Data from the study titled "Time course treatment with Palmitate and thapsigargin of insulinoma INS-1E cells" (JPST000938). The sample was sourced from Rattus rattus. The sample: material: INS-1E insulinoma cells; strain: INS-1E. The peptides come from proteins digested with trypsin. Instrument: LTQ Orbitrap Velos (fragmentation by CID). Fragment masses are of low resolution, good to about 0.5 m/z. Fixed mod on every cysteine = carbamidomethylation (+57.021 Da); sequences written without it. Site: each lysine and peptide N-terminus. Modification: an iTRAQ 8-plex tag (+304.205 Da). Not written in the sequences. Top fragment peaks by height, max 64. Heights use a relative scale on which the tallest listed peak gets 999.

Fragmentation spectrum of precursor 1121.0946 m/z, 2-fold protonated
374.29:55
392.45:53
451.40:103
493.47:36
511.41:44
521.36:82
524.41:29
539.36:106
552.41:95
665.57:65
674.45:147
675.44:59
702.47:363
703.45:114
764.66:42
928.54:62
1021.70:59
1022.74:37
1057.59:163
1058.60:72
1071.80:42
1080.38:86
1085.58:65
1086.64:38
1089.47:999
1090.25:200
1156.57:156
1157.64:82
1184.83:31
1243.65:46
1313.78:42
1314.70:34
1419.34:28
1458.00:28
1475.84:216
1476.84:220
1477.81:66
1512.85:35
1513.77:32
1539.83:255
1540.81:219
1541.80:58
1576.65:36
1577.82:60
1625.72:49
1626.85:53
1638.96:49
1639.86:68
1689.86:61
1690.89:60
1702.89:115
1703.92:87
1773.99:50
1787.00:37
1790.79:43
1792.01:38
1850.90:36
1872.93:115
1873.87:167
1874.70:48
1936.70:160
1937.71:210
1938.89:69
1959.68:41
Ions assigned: 451.40 -> y1 | 552.41 -> y2 | 665.57 -> y3 | 764.66 -> y4 | 1085.58 -> y7 | 1184.83 -> y8 | 1313.78 -> y9 | 1539.83 -> y11 | 1702.89 -> y12 | 392.45 -> b1 | 539.36 -> b2 | 702.47 -> b3 | 928.54 -> b5 | 1057.59 -> b6 | 1156.57 -> b7 | 1243.65 -> b8 | 1576.65 -> b11 | 1689.86 -> b12 | 1790.79 -> b13 | 521.36 -> b2-H2O | 511.41 -> a2 | 674.45 -> a3 | 703.45 -> b3 M+1 | 1058.60 -> b6 M+1 | 1086.64 -> y7 M+1 | 1157.64 -> b7 M+1 | 1314.70 -> y9 M+1 | 1540.81 -> y11 M+1 | 1690.89 -> b12 M+1 | 1703.92 -> y12 M+1
Matches:
  SFYPEEVSSM[Oxidation]VLTK [0.99]
Modified residues: oxidation on M10
Molecular formula: C87[13C]14H161N21[15N]2O31S
Calculated mass: 2240.1860 Da
Error: -5.1 ppm
Explained intensity: 45%
Bonds covered: 11 of 13